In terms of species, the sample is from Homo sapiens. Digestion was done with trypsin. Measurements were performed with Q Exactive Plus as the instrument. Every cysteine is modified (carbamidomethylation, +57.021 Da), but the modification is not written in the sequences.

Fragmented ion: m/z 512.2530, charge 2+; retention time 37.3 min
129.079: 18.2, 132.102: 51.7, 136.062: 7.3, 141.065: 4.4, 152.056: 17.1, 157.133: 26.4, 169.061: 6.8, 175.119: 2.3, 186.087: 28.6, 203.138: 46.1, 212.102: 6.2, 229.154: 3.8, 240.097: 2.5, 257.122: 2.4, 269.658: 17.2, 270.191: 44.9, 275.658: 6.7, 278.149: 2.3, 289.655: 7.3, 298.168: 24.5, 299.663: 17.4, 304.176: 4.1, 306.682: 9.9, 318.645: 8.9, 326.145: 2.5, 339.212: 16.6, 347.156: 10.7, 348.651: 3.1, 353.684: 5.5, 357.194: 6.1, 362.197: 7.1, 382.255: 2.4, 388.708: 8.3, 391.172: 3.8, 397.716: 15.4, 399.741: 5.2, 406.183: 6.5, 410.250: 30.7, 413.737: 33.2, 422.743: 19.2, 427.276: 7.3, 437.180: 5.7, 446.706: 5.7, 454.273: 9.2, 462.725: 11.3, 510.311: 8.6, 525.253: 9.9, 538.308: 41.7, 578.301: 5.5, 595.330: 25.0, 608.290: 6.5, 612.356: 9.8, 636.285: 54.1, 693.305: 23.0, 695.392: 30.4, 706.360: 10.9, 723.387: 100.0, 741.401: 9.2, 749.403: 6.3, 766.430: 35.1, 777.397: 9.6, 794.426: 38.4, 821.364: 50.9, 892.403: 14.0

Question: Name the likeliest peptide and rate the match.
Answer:
1) RLS(ph)AQGQAI, 99%

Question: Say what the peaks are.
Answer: y1 +I 132.10 | y2 +A 203.14 | b2 +RL 270.19 | b5 +S(ph)AQ 636.29 | b5^2+ 318.65 | b6 +G 693.31 | b6^2+ 347.16 | b7 +Q 821.36 | b8 +A 892.40 | b8^2+ 446.71 | b3-98 339.21 | b4-98 410.25 | b5-98 538.31 | b5-98^2+ 269.66 | b6-98 595.33 | b6-98^2+ 298.17 | b7-98 723.39 | b7-98^2+ 362.20 | b8-98 794.43 | b8-98^2+ 397.72 | a5 608.29 | internal QG 186.09 | internal AQG 257.12

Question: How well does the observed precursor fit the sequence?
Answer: m/z calculated: 512.2528. Resulting error: +0.4 ppm.

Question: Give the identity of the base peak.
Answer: You are looking at b7-98 at m/z 723.387, which corresponds to the first 7 residues (RLSAQGQ), charge 1+ after loss of phosphoric acid.

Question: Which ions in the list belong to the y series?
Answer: y1 and y2.